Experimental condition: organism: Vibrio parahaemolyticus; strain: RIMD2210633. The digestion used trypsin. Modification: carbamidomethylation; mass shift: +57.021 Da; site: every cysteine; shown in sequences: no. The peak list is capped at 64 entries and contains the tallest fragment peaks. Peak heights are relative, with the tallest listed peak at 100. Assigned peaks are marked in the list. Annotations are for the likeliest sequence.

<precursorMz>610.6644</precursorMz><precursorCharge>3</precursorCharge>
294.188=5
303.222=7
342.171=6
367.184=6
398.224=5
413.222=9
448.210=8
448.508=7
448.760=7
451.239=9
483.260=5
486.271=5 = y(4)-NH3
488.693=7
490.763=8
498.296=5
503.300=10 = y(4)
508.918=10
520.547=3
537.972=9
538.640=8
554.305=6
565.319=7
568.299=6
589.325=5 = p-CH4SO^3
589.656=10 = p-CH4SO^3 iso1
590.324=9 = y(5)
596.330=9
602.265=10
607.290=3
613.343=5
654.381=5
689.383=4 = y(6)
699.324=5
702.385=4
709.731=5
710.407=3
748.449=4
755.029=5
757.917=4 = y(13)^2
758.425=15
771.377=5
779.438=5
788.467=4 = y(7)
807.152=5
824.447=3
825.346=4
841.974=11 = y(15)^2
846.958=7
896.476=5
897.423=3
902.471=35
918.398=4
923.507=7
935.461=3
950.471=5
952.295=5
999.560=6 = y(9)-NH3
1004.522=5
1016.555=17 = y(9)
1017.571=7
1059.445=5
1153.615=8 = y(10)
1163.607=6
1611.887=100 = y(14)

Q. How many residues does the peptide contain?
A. Residues: 16.

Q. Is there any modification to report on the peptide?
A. Yes; oxidation on M1.

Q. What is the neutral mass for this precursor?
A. A neutral mass of 1828.971 Da follows from (m/z − 1.00728) × 3.

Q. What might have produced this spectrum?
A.
1) M(ox)APITFHLDVVSAEKR - 99%